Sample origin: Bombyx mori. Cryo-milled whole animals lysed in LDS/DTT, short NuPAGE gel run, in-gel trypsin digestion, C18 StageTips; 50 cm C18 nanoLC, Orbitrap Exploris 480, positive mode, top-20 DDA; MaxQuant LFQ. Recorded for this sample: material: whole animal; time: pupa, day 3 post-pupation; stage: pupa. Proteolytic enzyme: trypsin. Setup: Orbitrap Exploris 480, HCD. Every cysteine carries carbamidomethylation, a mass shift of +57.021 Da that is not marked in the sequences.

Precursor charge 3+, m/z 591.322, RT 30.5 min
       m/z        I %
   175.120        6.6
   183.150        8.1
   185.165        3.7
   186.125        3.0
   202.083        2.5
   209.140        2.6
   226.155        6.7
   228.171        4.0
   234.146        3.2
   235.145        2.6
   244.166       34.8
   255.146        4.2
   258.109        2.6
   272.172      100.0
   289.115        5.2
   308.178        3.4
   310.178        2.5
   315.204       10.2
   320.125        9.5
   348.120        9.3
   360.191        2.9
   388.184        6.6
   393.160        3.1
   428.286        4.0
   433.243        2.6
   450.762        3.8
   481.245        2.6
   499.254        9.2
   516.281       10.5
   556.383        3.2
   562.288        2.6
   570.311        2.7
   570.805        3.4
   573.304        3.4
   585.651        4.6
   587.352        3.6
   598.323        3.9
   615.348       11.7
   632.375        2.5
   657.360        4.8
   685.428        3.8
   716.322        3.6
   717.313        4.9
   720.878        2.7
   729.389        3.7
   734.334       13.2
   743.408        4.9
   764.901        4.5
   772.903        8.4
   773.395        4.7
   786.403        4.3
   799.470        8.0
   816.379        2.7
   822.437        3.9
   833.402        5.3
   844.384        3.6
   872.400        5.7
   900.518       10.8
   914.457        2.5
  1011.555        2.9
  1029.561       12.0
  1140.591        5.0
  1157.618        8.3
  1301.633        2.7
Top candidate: KVSSNVQETNEKLAPK (confidence 0.99)
Modifications: none; Elemental formula: C75H130N22O27; Calculated monoisotopic mass: 1770.9476 Da; Explained intensity: 48%; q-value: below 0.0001; Observed mass: 1770.944 Da
Assignments:
m/z 202.083: SN internal
m/z 226.155: y2-H2O
m/z 228.171: b2
m/z 244.166: y2
m/z 258.109: QE internal
m/z 289.115: SSN internal
m/z 308.178: b6²⁺
m/z 315.204: b3
m/z 388.184: VSSN internal
m/z 428.286: y4
m/z 450.762: y8²⁺
m/z 499.254: b5-NH3
m/z 516.281: b5
m/z 556.383: y5
m/z 570.311: y10-H2O²⁺
m/z 570.805: y10-NH3²⁺
m/z 585.651: parent-NH3³⁺
m/z 587.352: a6
m/z 598.323: b6-NH3
m/z 615.348: b6
m/z 685.428: y6
m/z 720.878: b13-NH3²⁺
m/z 729.389: b13²⁺
m/z 743.408: b7
m/z 764.901: b14²⁺
m/z 772.903: y14²⁺
m/z 799.470: y7
m/z 822.437: y15²⁺
m/z 900.518: y8
m/z 1011.555: y9-H2O
m/z 1029.561: y9
m/z 1140.591: y10-NH3
m/z 1157.618: y10